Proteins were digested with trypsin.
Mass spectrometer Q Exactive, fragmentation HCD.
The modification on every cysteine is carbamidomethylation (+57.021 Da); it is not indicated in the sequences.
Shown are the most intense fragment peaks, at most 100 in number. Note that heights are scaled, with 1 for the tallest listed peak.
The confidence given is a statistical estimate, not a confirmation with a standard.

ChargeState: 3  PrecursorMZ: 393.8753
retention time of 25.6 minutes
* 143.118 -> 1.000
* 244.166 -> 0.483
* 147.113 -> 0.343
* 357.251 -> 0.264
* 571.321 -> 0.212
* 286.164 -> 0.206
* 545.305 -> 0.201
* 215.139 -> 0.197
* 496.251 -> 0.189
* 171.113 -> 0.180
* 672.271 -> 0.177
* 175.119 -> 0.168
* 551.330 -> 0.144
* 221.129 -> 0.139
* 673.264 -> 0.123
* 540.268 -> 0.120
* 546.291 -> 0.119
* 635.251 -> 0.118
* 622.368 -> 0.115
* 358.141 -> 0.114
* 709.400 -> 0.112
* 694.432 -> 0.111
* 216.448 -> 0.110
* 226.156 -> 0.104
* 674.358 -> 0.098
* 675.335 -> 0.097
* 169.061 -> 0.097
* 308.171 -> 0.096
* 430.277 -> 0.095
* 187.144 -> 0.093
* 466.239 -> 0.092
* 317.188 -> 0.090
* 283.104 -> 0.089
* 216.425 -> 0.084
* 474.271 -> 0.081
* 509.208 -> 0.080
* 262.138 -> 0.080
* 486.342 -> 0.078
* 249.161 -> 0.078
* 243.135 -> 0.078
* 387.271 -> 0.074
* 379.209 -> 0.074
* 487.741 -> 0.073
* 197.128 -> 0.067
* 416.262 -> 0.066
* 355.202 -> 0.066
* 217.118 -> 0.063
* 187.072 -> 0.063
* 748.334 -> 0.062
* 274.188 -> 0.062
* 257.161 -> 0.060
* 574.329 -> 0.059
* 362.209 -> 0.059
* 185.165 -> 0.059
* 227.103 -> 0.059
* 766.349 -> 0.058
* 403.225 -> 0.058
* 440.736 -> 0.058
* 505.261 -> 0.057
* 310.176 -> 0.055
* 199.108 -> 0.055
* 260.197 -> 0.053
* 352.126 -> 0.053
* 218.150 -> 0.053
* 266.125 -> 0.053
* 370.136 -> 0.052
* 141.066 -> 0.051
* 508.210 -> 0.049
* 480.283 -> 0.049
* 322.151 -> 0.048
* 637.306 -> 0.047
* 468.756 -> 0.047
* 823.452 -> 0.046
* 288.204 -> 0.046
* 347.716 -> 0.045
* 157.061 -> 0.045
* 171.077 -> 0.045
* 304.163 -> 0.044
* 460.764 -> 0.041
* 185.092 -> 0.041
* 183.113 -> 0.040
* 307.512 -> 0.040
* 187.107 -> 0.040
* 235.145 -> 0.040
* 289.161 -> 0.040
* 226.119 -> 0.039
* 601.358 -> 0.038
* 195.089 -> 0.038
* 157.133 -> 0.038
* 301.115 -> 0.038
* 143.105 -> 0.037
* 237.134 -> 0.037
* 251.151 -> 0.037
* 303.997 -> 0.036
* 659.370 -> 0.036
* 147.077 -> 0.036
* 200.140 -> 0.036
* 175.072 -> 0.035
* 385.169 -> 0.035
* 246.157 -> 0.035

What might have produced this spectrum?
GIEGNSAGHLPK - almost certain

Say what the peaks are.
147.113,y1+
244.166,y2+
357.251,y3+
551.330,y5+
622.368,y6+
709.400,y7+
355.202,y7++
440.736,y9++
505.261,y10++
171.113,b2+
226.156,y2-H2O+
496.251,y10-H2O++
143.118,a2+
266.125,internal AGH
283.104,internal EGN-H2O
301.115,internal EGN
308.171,internal GHL
379.209,internal AGHL

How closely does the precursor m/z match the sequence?
The theoretical value, m/z 393.8754, yields a relative error of -0.3 ppm.